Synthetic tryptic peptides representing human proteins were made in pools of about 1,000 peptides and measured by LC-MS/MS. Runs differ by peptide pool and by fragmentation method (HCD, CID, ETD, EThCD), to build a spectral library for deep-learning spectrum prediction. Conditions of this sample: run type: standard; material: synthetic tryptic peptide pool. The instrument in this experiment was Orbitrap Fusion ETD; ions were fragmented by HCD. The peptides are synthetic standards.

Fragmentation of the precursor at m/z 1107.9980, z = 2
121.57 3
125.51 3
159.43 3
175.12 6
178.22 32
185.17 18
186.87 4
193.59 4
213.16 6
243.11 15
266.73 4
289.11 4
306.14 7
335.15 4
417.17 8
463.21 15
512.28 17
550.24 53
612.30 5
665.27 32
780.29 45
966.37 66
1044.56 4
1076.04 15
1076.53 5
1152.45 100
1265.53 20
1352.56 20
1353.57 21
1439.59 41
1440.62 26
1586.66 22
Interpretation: LVSSNQFSSIWWDDSGAC(+57.02)R (confidence 99%)
Modifications: carbamidomethylation on C18; Formula: C96H139N27O32S; Calculated monoisotopic mass: 2213.9800 Da; Mass error: +0.6 ppm; Backbone bonds with an ion: 13 of 18; Precursor neutral mass: 2213.981 Da
Peak assignments: 1152.45 y9 | 966.37 y8 | 550.24 y5 | 780.29 y7 | 1439.59 y12 | 665.27 y6 | 1440.62 y12 iso1 | 1586.66 y13 | 1353.57 y11 iso1 | 1352.56 y11 | 1265.53 y10 | 185.17 a2 | 243.11 int(NQ) | 463.21 y4 | 417.17 int(SSNQ) | 175.12 y1 | 213.16 b2 | 612.30 b6-17 | 335.15 y2 | 289.11 int(SSN)